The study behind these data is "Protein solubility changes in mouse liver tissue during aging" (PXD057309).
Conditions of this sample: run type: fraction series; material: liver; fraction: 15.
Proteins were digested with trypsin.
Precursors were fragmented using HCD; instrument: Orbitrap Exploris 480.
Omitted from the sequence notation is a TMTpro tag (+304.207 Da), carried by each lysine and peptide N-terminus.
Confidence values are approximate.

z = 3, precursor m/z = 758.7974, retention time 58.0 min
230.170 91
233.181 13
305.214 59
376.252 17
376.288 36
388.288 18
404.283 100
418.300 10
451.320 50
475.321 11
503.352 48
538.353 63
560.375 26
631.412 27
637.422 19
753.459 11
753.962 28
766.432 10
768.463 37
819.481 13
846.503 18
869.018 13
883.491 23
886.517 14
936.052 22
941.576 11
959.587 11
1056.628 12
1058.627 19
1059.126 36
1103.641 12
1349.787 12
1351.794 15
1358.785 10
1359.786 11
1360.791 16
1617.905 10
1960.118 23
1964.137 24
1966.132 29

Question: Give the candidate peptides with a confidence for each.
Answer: VVGAQSLKDMVSK
Assignment confidence: almost certain

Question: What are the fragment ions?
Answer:
  305.214 tag ion
  376.288 a1
  404.283 b1
  451.320 y1
  503.352 b2
  538.353 y2
  560.375 b3
  631.412 b4
  637.422 y3
  753.962 b9^2
  768.463 y4
  819.481 b10^2
  846.503 b6
  869.018 b11^2
  883.491 y5
  886.517 y11^2
  936.052 y12^2
  941.576 b7-H2O
  959.587 b7

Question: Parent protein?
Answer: 6-phosphogluconate dehydrogenase, decarboxylating (Pgd, Q9DCD0), residues 52 to 64.

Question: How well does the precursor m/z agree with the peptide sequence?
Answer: Taking 758.7939 as the calculated m/z, the error equals +4.6 ppm.

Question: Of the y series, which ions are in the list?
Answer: y1, y2, y3, y4, y5, y11 and y12.